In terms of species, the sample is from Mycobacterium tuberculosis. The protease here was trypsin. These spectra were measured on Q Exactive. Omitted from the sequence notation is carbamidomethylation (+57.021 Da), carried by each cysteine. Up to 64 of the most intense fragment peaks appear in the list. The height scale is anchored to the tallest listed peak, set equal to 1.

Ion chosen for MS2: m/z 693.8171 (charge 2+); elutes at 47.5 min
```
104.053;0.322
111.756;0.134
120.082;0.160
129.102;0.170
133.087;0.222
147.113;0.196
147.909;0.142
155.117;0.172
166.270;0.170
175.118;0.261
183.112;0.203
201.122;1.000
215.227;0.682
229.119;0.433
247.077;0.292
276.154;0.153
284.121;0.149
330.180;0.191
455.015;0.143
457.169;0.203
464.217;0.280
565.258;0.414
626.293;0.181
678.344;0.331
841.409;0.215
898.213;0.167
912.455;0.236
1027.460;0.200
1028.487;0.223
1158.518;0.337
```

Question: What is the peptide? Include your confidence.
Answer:
#1 EVMDAYLTGMEK, probability 0.99

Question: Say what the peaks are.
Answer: y1 = 147.113 | y2 = 276.154 | y4 = 464.217 | y5 = 565.258 | y6 = 678.344 | y7 = 841.409 | y8 = 912.455 | y9 = 1027.460 | y10 = 1158.518 | b2 = 229.119 | y1-H2O = 129.102 | b4-H2O = 457.169 | a2 = 201.122 | immonium M = 104.053

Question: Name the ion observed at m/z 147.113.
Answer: m/z 147.113 = y1; the last residue (K), charge 1+.